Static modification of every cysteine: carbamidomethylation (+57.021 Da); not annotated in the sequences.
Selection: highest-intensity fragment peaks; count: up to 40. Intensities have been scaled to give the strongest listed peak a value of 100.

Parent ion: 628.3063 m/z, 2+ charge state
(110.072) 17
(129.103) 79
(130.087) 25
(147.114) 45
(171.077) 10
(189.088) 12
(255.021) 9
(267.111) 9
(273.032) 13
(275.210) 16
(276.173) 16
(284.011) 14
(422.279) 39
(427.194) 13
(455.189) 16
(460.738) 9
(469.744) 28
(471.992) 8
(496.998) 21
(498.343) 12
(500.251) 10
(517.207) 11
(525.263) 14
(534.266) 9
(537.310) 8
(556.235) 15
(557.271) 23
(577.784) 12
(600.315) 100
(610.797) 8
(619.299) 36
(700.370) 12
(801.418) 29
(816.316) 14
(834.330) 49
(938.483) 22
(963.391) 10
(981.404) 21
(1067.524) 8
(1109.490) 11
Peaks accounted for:
147.114: y1
275.210: y2
422.279: y3
537.310: y4
700.370: y5
801.418: y6
938.483: y7
469.744: y7²⁺
1067.524: y8
534.266: y8²⁺
577.784: y9²⁺
189.088: b2
455.189: b4
556.235: b5
834.330: b7
981.404: b8
1109.490: b9
129.103: y1-H2O
130.087: y1-NH3
460.738: y7-H2O²⁺
525.263: y8-H2O²⁺
171.077: b2-H2O
816.316: b7-H2O
963.391: b8-H2O
427.194: a4
619.299: precursor-H2O²⁺
267.111: int(EH)
276.173: int(FK)
517.207: int(HTYD)
110.072: H immonium
ID: TSEHTYDFKK
Confidence: very high, 99%
Modified residues: none
Monoisotopic mass: 1254.5881 Da
Bonds covered: 9 of 9
Protein match: Ribonucleoside-diphosphate reductase large subunit (RRM1, P23921)
Location: 456-465
Observed mass: 1254.598 Da
Residues whose order the peaks leave open: none

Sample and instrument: In terms of species, the sample is from Homo sapiens. Fragmentation type: HCD.